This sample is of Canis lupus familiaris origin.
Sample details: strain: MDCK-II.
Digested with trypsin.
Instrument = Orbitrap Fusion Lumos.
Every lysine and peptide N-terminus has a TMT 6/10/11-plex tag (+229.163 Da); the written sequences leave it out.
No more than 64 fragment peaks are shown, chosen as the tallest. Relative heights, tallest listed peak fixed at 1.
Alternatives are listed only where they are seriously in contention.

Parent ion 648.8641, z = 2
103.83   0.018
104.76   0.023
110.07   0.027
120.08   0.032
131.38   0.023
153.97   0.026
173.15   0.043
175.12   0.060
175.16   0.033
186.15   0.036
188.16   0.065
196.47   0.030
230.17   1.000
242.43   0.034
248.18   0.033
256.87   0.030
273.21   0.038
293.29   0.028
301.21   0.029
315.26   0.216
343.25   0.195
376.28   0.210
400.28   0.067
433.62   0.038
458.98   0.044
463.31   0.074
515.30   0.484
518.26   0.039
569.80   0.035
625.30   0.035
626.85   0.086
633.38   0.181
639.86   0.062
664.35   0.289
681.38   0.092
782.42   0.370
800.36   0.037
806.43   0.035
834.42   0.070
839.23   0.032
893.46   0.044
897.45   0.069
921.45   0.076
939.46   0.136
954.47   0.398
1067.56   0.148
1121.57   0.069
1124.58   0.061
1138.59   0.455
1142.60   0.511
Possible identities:
1) IGDTW[Dioxidation]SK | highly likely
Elemental formula: C52[13C]8H95N11[15N]2O18; Monoisotopic mass: 1295.7127 Da; Mass error: +0.7 ppm; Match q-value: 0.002; Order not fixed by the main ion series: none
Peak annotations: 230.17 is tag ion | 315.26 is a1 | 343.25 is b1 | 376.28 is y1 | 400.28 is b2 | 463.31 is y2 | 515.30 is b3 | 639.86 is precursor-H2O++ | 664.35 is y3-NH3 | 681.38 is y3 | 782.42 is y4 | 806.43 is a5 | 834.42 is b5 | 893.46 is a6 | 897.45 is y5 | 921.45 is b6 | 954.47 is y6